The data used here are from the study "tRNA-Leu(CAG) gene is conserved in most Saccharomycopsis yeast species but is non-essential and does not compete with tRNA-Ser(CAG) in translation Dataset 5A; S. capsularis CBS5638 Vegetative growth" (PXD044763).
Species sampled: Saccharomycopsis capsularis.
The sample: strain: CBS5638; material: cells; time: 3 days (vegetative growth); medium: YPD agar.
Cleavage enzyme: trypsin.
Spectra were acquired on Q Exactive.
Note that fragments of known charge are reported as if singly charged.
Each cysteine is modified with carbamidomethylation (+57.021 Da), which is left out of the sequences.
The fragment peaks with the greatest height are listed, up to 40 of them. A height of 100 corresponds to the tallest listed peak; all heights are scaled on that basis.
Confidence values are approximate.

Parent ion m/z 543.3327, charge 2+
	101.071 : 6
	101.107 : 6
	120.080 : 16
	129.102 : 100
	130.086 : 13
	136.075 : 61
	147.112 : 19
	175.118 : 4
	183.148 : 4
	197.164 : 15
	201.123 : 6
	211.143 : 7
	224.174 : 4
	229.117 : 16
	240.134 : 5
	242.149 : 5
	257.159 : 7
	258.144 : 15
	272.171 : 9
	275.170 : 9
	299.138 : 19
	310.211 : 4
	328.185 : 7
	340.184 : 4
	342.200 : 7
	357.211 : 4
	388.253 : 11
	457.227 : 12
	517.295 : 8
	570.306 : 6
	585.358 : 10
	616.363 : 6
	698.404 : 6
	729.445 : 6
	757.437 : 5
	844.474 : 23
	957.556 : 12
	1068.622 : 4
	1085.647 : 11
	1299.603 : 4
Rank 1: KILDVEIQK - 0.45; alternatively KILDVEQIK - 0.25
The peaks leave doubt about the order of one residue pair.
Fragment matches for the leading candidate:
	101.071 : 6 [imm. Q]
	101.107 : 6 [a(1)]
	120.080 : 16 [unassigned]
	129.102 : 100 [y(1)-H2O]
	130.086 : 13 [y(1)-NH3]
	136.075 : 61 [unassigned]
	147.112 : 19 [y(1)]
	175.118 : 4 [unassigned]
	183.148 : 4 [unassigned]
	197.164 : 15 [unassigned]
	201.123 : 6 [unassigned]
	211.143 : 7 [unassigned]
	224.174 : 4 [b(2)-H2O]
	229.117 : 16 [unassigned]
	240.134 : 5 [unassigned]
	242.149 : 5 [unassigned]
	257.159 : 7 [y(2)-H2O]
	258.144 : 15 [y(2)-NH3]
	272.171 : 9 [unassigned]
	275.170 : 9 [y(2)]
	299.138 : 19 [unassigned]
	310.211 : 4 [unassigned]
	328.185 : 7 [int(LDV)]
	340.184 : 4 [unassigned]
	342.200 : 7 [int(ILD)]
	357.211 : 4 [unassigned]
	388.253 : 11 [y(3)]
	457.227 : 12 [int(LDVE)]
	517.295 : 8 [y(4)]
	570.306 : 6 [unassigned]
	585.358 : 10 [unassigned]
	616.363 : 6 [y(5)]
	698.404 : 6 [b(6)]
	729.445 : 6 [unassigned]
	757.437 : 5 [unassigned]
	844.474 : 23 [y(7)]
	957.556 : 12 [y(8)]
	1068.622 : 4 [unassigned]
	1085.647 : 11 [parent]
	1299.603 : 4 [unassigned]